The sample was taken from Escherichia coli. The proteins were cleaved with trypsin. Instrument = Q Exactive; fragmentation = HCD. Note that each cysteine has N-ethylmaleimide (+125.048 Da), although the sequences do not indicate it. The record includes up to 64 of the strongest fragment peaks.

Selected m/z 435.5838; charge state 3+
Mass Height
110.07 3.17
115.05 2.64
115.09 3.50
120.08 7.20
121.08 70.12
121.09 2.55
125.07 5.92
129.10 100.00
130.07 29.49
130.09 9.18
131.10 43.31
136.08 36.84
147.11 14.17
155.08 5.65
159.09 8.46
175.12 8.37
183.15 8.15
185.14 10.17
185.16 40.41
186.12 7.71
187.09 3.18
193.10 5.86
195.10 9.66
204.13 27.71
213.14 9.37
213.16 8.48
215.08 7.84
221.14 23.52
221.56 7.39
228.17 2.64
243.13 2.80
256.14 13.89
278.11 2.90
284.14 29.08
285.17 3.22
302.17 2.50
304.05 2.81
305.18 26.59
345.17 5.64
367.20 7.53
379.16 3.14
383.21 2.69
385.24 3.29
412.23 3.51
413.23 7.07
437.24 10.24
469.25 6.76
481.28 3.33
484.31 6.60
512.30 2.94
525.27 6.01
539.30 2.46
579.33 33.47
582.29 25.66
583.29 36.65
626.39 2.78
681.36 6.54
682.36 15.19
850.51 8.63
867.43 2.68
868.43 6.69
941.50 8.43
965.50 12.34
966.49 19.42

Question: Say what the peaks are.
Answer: 147.11 = y1 +K, 204.13 = y2 +G, 305.18 = y3 +T, 525.27 = y5 +GY, 582.29 = y6 +G, 681.36 = y7 +V, 867.43 = y8 +W, 213.16 = b2 +LV, 129.10 = y1-18, 130.09 = y1-17, 186.12 = y2-18, 185.16 = a2, 278.11 = internal GGY, 379.16 = internal GGYT, 383.21 = internal PWV, 412.23 = internal KPW, 136.08 = imm. Y, 159.09 = imm. W

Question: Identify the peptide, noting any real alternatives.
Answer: LVKPWVGGYTGK
ID confidence: 0.99

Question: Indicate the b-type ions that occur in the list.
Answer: b2.

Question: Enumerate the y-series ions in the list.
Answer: y1, y2, y3, y5, y6, y7 and y8.